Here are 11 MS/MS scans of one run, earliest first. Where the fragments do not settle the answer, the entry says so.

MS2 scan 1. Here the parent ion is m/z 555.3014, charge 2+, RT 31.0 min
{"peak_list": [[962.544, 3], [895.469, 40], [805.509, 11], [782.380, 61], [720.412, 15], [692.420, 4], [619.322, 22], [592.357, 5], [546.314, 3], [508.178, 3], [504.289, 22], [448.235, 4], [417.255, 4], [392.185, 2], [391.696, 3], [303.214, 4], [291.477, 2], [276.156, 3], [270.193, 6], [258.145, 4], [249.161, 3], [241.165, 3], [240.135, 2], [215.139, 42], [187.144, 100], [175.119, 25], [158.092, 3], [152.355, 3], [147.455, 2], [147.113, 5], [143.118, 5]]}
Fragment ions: 175.12 = y(1) +R | 303.21 = y(2) +K | 417.26 = y(3) +N | 619.32 = y(5) +SN[+0.9840] | 782.38 = y(6) +Y | 391.70 = y(6)++ | 895.47 = y(7) +I | 448.24 = y(7)++ | 215.14 = b(2) +TL | 158.09 = y(1)-NH3 | 187.14 = a(2)
Best candidate: TLIYSN[+0.9840]NKR
Estimated probability: 0.90
Other possibilities: TLIYSNN[+0.9840]KR (confidence 0.05)
Source protein: Immmunoglobulin lambda light chain variable region (IGL, A0A0A1E458)
Protein's organism: Equus caballus

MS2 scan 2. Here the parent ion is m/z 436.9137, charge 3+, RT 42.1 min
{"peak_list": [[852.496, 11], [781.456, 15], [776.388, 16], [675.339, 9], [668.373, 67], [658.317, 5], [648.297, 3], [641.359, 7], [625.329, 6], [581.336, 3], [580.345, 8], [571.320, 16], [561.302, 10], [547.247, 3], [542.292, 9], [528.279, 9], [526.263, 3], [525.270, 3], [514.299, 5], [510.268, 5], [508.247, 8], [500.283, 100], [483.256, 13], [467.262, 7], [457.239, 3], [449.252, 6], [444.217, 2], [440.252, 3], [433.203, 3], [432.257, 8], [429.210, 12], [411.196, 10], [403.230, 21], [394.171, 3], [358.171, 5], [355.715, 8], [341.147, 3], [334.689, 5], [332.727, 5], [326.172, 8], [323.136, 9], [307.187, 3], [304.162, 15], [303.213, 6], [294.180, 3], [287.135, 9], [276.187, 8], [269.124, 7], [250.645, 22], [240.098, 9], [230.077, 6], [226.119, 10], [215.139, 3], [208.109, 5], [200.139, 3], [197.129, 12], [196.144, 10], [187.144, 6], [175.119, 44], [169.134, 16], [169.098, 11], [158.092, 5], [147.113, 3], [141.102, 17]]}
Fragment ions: 175.12 = y(1) +R | 304.16 = y(2) +E | 403.23 = y(3) +V | 500.28 = y(4) +P | 250.65 = y(4)++ | 571.32 = y(5) +A | 668.37 = y(6) +P | 334.69 = y(6)++ | 781.46 = y(7) +L | 852.50 = y(8) +A | 457.24 = b(4) | 528.28 = b(5) +A | 641.36 = b(6) +L | 158.09 = y(1)-NH3 | 287.14 = y(2)-NH3 | 483.26 = y(4)-NH3 | 510.27 = b(5)-H2O | 141.10 = int. PA-CO | 169.10 = int. PA | 169.13 = int. PV-CO | 197.13 = int. PV | 200.14 = int. KA | 230.08 = int. N[+0.9840]N | 326.17 = int. PVE | 358.17 = int. N[+0.9840]NK | 429.21 = int. N[+0.9840]NKA
Best candidate: VN[+0.9840]NKALPAPVER
Estimated probability: 0.60
Other possibilities: VNN[+0.9840]KALPAPVER (confidence 0.35)
Source protein: Immunoglobulin heavy constant mu (IGHM, A0A5F5PLA4)
Protein's organism: Equus caballus

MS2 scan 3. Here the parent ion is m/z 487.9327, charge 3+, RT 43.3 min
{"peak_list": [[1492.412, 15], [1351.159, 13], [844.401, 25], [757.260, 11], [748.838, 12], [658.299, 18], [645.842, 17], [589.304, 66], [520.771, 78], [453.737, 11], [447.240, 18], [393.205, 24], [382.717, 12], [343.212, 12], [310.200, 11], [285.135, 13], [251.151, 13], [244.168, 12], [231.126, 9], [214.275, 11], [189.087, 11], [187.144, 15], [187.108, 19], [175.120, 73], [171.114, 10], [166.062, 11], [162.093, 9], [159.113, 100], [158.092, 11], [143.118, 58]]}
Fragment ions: 175.12 = y(1) +R | 343.21 = y(3) +AP | 382.72 = y(6)++ +HQR | 447.24 = y(7)++ +E | 520.77 = y(8)++ +F | 589.30 = y(9)++ +H | 393.21 = y(9)+++ | 645.84 = y(10)++ +L | 171.11 = b(2) +GL | 158.09 = y(1)-NH3 | 143.12 = a(2) | 251.15 = int. LH | 285.14 = int. HF
Best candidate: GLLHFEHQRAPR picked at isotope +1
Estimated probability: 0.99
Other possibilities: -
Source protein: Neutral alpha-glucosidase AB (GANAB, F7C4H8)
Protein's organism: Equus caballus

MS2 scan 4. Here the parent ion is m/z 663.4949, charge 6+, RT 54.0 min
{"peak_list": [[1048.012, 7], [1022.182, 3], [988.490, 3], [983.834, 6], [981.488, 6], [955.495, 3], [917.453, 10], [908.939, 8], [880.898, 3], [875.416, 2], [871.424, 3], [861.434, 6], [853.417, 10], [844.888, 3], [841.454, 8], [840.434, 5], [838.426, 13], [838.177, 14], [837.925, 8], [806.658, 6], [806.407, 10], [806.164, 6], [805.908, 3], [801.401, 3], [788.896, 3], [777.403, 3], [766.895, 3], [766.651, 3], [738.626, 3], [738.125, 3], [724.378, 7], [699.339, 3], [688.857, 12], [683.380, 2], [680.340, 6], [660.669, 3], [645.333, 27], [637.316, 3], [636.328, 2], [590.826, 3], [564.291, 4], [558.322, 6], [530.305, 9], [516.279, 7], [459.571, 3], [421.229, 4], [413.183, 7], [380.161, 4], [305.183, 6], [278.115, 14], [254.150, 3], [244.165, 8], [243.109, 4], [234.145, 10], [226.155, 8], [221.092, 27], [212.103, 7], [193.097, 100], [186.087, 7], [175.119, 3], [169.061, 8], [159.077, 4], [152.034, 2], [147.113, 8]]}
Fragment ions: 147.11 = y(1) +K | 234.15 = y(2) +S | 305.18 = y(3) +A | 516.28 = y(5) +PN | 688.86 = y(13)++ | 459.57 = y(13)+++ | 724.38 = y(14)++ +A | 788.90 = y(15)++ +E | 853.42 = y(16)++ +E | 917.45 = y(17)++ +Q | 981.49 = y(18)++ +K | 983.83 = y(28)+++ | 221.09 = b(2) +GY | 278.12 = b(3) +G | 680.34 = y(13)-NH3++ | 908.94 = y(17)-NH3++ | 193.10 = a(2) | 159.08 = int. GT | 186.09 = int. GQ | 212.10 = int. NP | 243.11 = int. GQG
Best candidate: GYGYGQGAGTLSTDKGESLGIKQEEAPGHRPTTNPNASK picked at isotope +2
Estimated probability: 0.90
Other possibilities: -
Source protein: Cysteine and glycine-rich protein 1 (CSRP1, A0A9L0SM87)
Protein's organism: Equus caballus

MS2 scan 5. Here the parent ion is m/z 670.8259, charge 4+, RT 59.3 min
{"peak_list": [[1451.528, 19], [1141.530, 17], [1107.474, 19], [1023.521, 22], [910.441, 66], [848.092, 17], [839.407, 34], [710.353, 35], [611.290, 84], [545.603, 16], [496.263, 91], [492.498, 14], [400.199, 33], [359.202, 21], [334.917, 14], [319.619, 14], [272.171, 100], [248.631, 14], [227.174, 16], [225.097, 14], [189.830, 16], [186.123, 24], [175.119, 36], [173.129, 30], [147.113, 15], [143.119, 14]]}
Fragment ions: 175.12 = y(1) +R | 272.17 = y(2) +P | 496.26 = y(4) +SH | 248.63 = y(4)++ | 611.29 = y(5) +D | 710.35 = y(6) +V | 839.41 = y(7) +E | 910.44 = y(8) +A | 1023.52 = y(9) +L | 400.20 = b(3) +VYH | 186.12 = int. GK | 225.10 = int. SH | 227.17 = int. LL
Best candidate: VYHHDM[+15.9949]ETESGKLLLAEVDSHPR picked at isotope +1
Estimated probability: 0.90
Other possibilities: -
Source protein: Vanin 2 (VNN1, A0A5F5Q314)
Protein's organism: Equus caballus

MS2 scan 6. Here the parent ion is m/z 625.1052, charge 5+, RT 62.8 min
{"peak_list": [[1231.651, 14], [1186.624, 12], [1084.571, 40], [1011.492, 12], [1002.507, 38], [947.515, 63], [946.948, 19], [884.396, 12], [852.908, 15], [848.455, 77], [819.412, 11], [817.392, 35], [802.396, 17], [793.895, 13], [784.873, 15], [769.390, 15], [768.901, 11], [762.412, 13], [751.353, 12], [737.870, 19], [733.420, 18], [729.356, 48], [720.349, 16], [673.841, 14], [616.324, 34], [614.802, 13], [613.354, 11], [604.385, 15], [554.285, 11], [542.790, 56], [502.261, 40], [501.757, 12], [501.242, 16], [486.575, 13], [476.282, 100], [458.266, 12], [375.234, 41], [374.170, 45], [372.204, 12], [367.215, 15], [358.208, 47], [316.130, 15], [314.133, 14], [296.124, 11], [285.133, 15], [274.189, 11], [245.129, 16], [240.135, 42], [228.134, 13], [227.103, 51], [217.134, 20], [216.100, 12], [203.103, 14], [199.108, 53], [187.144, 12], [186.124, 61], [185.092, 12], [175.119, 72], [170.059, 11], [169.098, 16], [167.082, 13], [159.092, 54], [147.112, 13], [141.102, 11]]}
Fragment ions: 175.12 = y(1) +R | 274.19 = y(2) +V | 375.23 = y(3) +T | 476.28 = y(4) +T | 604.39 = y(5) +K | 733.42 = y(6) +E | 367.22 = y(6)++ | 848.46 = y(7) +D | 947.52 = y(8) +V | 1084.57 = y(9) +H | 542.79 = y(9)++ | 1231.65 = y(10) +F | 616.32 = y(10)++ | 673.84 = y(11)++ +D | 737.87 = y(12)++ +Q | 802.40 = y(13)++ +E | 852.91 = y(14)++ +T | 946.95 = y(16)++ +ST | 1011.49 = y(17)++ +E | 186.12 = b(2) +GK | 372.20 = b(3) +W | 501.24 = b(4) +E | 1002.51 = b(8) | 501.76 = b(8)++ | 614.80 = b(10)++ +PE | 358.21 = y(3)-NH3 | 458.27 = y(4)-H2O | 729.36 = y(12)-NH3++ | 169.10 = b(2)-NH3 | 185.09 = int. TT-H2O | 199.11 = int. EP-CO | 203.10 = int. TT | 217.13 = int. PF-CO | 227.10 = int. EP | 245.13 = int. PF | 285.13 = int. FH | 296.12 = int. PES-H2O | 314.13 = int. PES | 316.13 = int. WE | 374.17 = int. PFE | 159.09 = immonium W | 502.26 = b(8)++ 13C
Best candidate: GKWEKPFEPESTTEQDFHVDEKTTVR picked at isotope +1
Estimated probability: 0.99
Other possibilities: -

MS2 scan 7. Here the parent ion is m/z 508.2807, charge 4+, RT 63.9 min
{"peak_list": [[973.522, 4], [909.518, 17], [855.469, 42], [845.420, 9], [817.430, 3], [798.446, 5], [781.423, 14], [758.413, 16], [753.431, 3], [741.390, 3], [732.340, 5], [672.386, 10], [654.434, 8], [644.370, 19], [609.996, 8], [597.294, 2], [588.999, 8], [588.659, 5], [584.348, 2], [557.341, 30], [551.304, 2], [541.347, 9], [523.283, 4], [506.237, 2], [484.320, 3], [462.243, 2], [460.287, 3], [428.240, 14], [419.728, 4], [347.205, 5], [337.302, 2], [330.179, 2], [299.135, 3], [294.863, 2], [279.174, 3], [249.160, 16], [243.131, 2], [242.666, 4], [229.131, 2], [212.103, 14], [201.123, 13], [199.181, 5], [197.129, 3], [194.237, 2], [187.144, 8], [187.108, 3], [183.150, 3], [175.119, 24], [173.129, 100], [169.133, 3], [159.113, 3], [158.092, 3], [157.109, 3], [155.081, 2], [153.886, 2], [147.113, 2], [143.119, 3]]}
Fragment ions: 175.12 = y(1) +R | 347.21 = y(3) +TA | 460.29 = y(4) +L | 557.34 = y(5) +P | 279.17 = y(5)++ | 644.37 = y(6) +S | 758.41 = y(7) +N | 855.47 = y(8) +P | 428.24 = y(8)++ | 584.35 = y(11)++ +ALK | 523.28 = y(14)+++ +ERD | 610.00 = y(16)+++ +LM[+15.9949] | 201.12 = b(2) +SL | 462.24 = b(12)+++ | 157.11 = y(1)-H2O | 158.09 = y(1)-NH3 | 229.13 = y(2)-NH3 | 330.18 = y(3)-NH3 | 741.39 = y(7)-NH3 | 419.73 = y(8)-NH3++ | 173.13 = a(2) | 212.10 = int. PN | 299.14 = int. PNS
Best candidate: SLLM[+15.9949]ERDALKPNSPLTAR picked at isotope +2
Estimated probability: 0.99
Other possibilities: -
Source protein: Tetratricopeptide repeat protein 38 (TTC38, A0A9L0R623)
Protein's organism: Equus caballus

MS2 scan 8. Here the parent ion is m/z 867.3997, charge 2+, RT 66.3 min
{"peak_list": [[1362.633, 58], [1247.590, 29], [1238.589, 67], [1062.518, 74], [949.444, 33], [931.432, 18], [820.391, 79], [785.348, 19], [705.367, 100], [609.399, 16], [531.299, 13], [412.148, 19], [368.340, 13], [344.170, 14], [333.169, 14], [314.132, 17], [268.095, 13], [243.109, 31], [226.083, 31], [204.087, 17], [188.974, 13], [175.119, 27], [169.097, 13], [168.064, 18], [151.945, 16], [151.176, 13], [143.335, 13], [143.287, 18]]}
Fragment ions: 175.12 = y(1) +R | 531.30 = y(4) +GLW | 705.37 = y(6) +SS | 820.39 = y(7) +D | 949.44 = y(8) +E | 1062.52 = y(9) +L | 1247.59 = y(11) +GQ | 1362.63 = y(12) +D | 243.11 = b(2) +NQ | 344.17 = y(2)-NH3 | 931.43 = y(8)-H2O | 226.08 = b(2)-NH3
Best candidate: NQQDGQLEDSSGLWR picked at isotope +1
Estimated probability: 0.99
Other possibilities: -
Source protein: Mannose-1-phosphate guanylyltransferase regulatory subunit alpha (GMPPA, F7BEM5)
Protein's organism: Equus caballus

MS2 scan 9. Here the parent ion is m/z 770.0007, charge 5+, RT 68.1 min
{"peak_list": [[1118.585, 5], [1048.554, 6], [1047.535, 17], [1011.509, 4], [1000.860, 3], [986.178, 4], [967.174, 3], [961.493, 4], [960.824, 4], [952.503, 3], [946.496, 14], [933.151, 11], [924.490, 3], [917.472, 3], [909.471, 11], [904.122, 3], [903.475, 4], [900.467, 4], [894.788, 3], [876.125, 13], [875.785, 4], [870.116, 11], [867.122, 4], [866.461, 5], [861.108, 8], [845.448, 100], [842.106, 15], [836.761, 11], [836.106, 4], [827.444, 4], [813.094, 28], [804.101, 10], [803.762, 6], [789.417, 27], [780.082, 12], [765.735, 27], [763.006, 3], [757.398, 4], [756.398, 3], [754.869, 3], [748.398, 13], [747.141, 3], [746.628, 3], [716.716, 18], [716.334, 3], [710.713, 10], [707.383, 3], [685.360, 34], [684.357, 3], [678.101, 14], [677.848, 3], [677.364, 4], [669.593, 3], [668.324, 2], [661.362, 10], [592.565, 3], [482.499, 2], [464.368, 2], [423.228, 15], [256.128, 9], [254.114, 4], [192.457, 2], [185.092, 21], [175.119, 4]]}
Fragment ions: 175.12 = y(1) +R | 661.36 = y(7) | 748.40 = y(8) +S | 845.45 = y(9) +P | 423.23 = y(9)++ | 946.50 = y(10) +T | 1047.54 = y(11) +T | 1118.59 = y(12) +A | 685.36 = b(6) | 716.72 = b(22)+++ | 765.74 = b(23)+++ +F | 789.42 = b(24)+++ +A | 813.09 = b(25)+++ +A | 842.11 = b(26)+++ +S | 875.79 = b(27)+++ +T | 909.47 = b(28)+++ +T | 933.15 = b(29)+++ +A | 827.44 = y(9)-H2O | 185.09 = int. PS | 876.13 = b(27)+++ 13C
Best candidate: RNVLSDSRPAVAPGSARPGASTFAASTTATTPSGSLTGAR picked at isotope +2
Estimated probability: 0.90
Other possibilities: -
Source protein: Coronin (CORO1B, F7CVF5)
Protein's organism: Equus caballus

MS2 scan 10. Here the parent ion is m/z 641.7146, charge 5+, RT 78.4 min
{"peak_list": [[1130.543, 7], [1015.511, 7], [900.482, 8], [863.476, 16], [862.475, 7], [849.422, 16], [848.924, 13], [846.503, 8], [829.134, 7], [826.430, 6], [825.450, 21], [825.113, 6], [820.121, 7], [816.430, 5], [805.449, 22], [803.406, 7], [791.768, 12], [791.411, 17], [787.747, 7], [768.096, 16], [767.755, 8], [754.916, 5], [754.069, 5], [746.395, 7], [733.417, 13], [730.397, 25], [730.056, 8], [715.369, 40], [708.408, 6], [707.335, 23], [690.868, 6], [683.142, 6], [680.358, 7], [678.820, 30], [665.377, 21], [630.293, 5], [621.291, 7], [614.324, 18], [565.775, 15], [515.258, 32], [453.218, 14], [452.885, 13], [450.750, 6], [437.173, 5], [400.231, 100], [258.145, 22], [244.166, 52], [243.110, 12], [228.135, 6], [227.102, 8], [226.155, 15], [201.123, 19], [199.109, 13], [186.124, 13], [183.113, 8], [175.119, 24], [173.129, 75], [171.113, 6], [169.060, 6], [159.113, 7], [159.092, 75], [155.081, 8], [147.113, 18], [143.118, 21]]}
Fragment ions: 175.12 = y(1) +R | 400.23 = y(4) +GPA | 515.26 = y(5) +D | 614.32 = y(6) +V | 715.37 = y(7) +T | 900.48 = y(9) +GK | 450.75 = y(9)++ | 1015.51 = y(10) +D | 1130.54 = y(11) +D | 565.78 = y(11)++ | 630.29 = y(12)++ +E | 678.82 = y(13)++ +P | 452.89 = y(13)+++ | 707.34 = y(14)++ +G | 201.12 = b(2) +SL | 258.15 = b(3) +G | 680.36 = b(12)++ | 825.45 = y(8)-H2O | 826.43 = y(8)-NH3 | 621.29 = y(12)-H2O++ | 183.11 = b(2)-H2O | 173.13 = a(2) | 143.12 = int. LG-CO | 155.08 = int. GP | 171.11 = int. LG | 186.12 = int. GK | 199.11 = int. PE-CO | 227.10 = int. PE | 228.14 = int. LN | 159.09 = immonium W | 453.22 = y(13)+++ 13C
Best candidate: SLGLNPNHIHIYSASWGPEDDGKTVDGPAR picked at isotope +1
Estimated probability: 0.50
Other possibilities: SLGLN[+0.9840]PNHIHIYSASWGPEDDGKTVDGPAR (confidence 0.20); SLGLNPN[+0.9840]HIHIYSASWGPEDDGKTVDGPAR (confidence 0.20)
Source protein: Furin (FURIN, F7DHR9)
Protein's organism: Equus caballus

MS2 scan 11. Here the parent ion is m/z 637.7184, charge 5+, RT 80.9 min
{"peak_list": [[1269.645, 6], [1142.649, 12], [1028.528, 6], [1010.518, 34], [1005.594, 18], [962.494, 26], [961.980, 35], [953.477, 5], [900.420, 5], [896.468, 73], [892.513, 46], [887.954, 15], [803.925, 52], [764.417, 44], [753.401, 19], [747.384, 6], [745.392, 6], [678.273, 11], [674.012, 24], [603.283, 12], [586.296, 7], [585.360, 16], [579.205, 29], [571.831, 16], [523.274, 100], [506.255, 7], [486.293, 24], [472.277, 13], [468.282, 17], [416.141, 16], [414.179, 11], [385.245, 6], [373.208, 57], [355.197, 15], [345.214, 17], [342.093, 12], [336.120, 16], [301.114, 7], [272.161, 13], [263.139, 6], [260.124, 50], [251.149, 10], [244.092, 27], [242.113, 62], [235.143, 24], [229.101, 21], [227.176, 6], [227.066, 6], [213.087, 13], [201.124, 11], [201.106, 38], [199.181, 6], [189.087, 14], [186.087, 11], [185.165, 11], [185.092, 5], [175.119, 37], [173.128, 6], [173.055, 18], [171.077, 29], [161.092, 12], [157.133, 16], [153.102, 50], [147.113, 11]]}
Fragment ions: 175.12 = y(1) +R | 523.27 = y(4) +PNH | 764.42 = y(6) +QL | 892.51 = y(7) +K | 1005.59 = y(8) +L | 1142.65 = y(9) +H | 571.83 = y(9)++ | 753.40 = y(12)++ +SFE | 803.93 = y(13)++ +T | 896.47 = y(15)++ +GQ | 961.98 = y(16)++ +M | 1010.52 = y(17)++ +P | 674.01 = y(17)+++ | 189.09 = b(2) +TS | 260.12 = b(3) +A | 373.21 = b(4) +L | 486.29 = b(5) +I | 585.36 = b(6) +V | 747.38 = y(6)-NH3 | 887.95 = y(15)-NH3++ | 953.48 = y(16)-NH3++ | 171.08 = b(2)-H2O | 242.11 = b(3)-H2O | 355.20 = b(4)-H2O | 468.28 = b(5)-H2O | 161.09 = a(2) | 345.21 = a(4) | 173.06 = int. GD | 185.09 = int. DP-CO | 186.09 = int. GQ | 199.18 = int. LI-CO | 201.11 = int. PM-CO | 213.09 = int. DP | 227.18 = int. LI | 229.10 = int. PM | 235.14 = int. VY-CO | 244.09 = int. DQ | 251.15 = int. HL | 263.14 = int. VY | 272.16 = int. SAL | 301.11 = int. GDQ | 336.12 = int. YGD | 385.25 = int. SALI | 414.18 = int. FEH | 416.14 = int. GDQD
Best candidate: TSALIVYGDQDPMGQTSFEHLKQLPNHR picked at isotope +2
Estimated probability: 0.75
Other possibilities: TSALIVYGDQ[+0.9840]DPMGQTSFEHLKQLPNHR picked at isotope +1 (confidence 0.25)
Source protein: Abhydrolase domain containing 14B (ABHD14B, A0A9L0TRM9)
Protein's organism: Equus caballus

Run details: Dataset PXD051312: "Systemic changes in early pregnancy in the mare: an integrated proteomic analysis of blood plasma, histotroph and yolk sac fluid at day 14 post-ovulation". The sample was sourced from Equus caballus. Plasma lysed in Na2CO3 with inhibitors, sonicated, urea/thiourea denatured, reduced (DTT), alkylated (iodoacetamide), Lys-C/trypsin digested, lipids precipitated with formic acid, desalted; processed in batches of 12; LC-MS/MS on Orbitrap (Exactive Plus / Exploris 480). Cleavage enzyme: trypsin. Precursors were fragmented using HCD.